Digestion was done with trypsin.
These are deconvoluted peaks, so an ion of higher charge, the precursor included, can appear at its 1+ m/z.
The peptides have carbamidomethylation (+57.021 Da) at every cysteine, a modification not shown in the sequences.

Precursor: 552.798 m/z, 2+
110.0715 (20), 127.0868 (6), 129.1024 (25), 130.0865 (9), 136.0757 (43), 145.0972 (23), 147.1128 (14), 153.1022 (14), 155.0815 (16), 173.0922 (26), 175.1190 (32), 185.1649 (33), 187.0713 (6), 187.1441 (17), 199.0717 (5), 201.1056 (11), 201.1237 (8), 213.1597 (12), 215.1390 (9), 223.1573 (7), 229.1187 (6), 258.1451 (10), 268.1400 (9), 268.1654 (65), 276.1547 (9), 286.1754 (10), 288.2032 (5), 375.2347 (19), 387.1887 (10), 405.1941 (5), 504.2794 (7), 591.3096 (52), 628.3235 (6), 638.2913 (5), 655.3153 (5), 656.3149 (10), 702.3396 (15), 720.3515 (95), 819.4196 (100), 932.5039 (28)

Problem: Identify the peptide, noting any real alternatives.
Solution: ATIVESESIR
Conf.: 0.99

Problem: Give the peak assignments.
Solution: 175.1190 y(1) +R; 288.2032 y(2) +I; 375.2347 y(3) +S; 504.2794 y(4) +E; 591.3096 y(5) +S; 720.3515 y(6) +E; 819.4196 y(7) +V; 932.5039 y(8) +I; 173.0922 b(2) +AT; 286.1754 b(3) +I; 702.3396 y(6)-H2O; 155.0815 b(2)-H2O; 268.1654 b(3)-H2O; 145.0972 a(2); 185.1649 internal IV-CO; 187.1441 internal TI-CO; 201.1237 internal SI; 213.1597 internal IV; 215.1390 internal TI; 229.1187 internal VE

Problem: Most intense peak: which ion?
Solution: m/z 819.4196 represents y(7), namely the last 7 residues (VESESIR), charge 1+.

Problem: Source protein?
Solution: 5'-3' exoribonuclease 1 (LOC118281725, A0A9R0F1X0, Spodoptera frugiperda), residues 876 to 885 (other genes whose proteins hold it: 1).

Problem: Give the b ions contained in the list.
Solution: b2 and b3.

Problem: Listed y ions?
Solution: y1, y2, y3, y4, y5, y6, y7 and y8.